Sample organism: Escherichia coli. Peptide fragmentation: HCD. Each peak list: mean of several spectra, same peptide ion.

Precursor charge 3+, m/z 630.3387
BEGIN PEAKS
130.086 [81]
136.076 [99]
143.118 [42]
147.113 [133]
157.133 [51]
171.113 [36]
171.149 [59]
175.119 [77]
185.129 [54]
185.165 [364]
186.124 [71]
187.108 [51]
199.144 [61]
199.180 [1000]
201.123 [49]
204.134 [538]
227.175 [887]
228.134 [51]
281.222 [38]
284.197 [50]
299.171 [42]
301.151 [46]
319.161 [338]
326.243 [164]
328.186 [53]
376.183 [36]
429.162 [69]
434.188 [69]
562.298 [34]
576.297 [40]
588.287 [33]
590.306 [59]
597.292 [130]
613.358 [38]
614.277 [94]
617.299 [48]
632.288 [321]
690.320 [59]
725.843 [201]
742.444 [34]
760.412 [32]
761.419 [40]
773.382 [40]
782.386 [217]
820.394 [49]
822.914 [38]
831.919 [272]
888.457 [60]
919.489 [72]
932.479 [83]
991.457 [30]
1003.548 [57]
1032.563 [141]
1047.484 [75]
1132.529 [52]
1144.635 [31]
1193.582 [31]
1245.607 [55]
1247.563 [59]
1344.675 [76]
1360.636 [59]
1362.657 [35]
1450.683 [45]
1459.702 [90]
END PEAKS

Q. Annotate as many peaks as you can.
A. 130.086 (y(1)-NH3), 136.076 (imm(Y)), 147.113 (y(1)), 157.133 (internal IA-CO), 185.129 (internal IA), 186.124 (y(2)-H2O), 187.108 (y(2)-NH3), 199.180 (a(2)), 204.134 (y(2)), 227.175 (b(2)), 284.197 (internal VIA), 301.151 (y(3)-H2O), 319.161 (y(3)), 326.243 (b(3)), 429.162 (internal PTDN[Deamidated]), 434.188 (y(4)), 562.298 (internal ERYL), 588.287 (y(10)-H2O++), 597.292 (y(10)++), 614.277 (y(6)-H2O), 632.288 (y(6)), 690.320 (y(12)++), 725.843 (y(13)++), 773.382 (y(14)-H2O++), 782.386 (y(14)++), 822.914 (y(15)-H2O++), 831.919 (y(15)++), 888.457 (y(16)++), 1144.635 (b(10)), 1193.582 (y(10)), 1450.683 (y(13))

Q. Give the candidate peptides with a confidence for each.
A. ILVIAADERYLPTDN[Deamidated]GK (confidence 99%)

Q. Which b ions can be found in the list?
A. b2, b3 and b10.